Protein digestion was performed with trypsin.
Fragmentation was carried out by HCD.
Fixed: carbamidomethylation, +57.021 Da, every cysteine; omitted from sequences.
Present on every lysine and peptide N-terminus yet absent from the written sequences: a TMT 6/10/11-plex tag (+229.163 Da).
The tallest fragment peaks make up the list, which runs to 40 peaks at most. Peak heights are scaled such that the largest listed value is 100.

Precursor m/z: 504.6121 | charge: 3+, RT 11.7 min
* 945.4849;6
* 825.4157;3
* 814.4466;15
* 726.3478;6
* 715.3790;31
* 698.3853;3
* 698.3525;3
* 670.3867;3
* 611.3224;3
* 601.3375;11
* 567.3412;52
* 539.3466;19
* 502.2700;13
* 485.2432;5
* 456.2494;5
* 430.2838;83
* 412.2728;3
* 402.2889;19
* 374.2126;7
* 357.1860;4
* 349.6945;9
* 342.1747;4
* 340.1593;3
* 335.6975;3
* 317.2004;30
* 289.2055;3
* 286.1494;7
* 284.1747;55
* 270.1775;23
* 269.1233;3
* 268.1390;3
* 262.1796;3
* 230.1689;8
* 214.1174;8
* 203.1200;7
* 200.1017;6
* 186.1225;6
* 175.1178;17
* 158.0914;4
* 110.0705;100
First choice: SLHMVNVQAQR (prob. 99%)
Chemical formula: C61[13C]4H111N20[15N]O18S; Intensity explained: 91%; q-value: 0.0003; Neutral mass: 1510.814 Da; Order not fixed by the main ion series: A9-Q10
Fragment assignments:
| m/z | ion |
|---|---|
| 110.0705 | Imm-H |
| 158.0914 | y(1)-NH3 |
| 175.1178 | y(1) |
| 186.1225 | internal VN-CO |
| 200.1017 | internal QA |
| 214.1174 | internal VN |
| 230.1689 | cleaved tag |
| 284.1747 | b(3)^2 |
| 286.1494 | y(2)-NH3 |
| 289.2055 | a(1) |
| 317.2004 | b(1) |
| 342.1747 | internal NVQ |
| 349.6945 | b(4)^2 |
| 357.1860 | y(3)-NH3 |
| 374.2126 | y(3) |
| 402.2889 | a(2) |
| 412.2728 | b(2)-H2O |
| 430.2838 | b(2) |
| 456.2494 | b(6)^2 |
| 485.2432 | y(4)-NH3 |
| 502.2700 | y(4) |
| 539.3466 | a(3) |
| 567.3412 | b(3) |
| 601.3375 | y(5) |
| 670.3867 | a(4) |
| 698.3525 | y(6)-NH3 |
| 698.3853 | b(4) |
| 715.3790 | y(6) |
| 814.4466 | y(7) |
| 945.4849 | y(8) |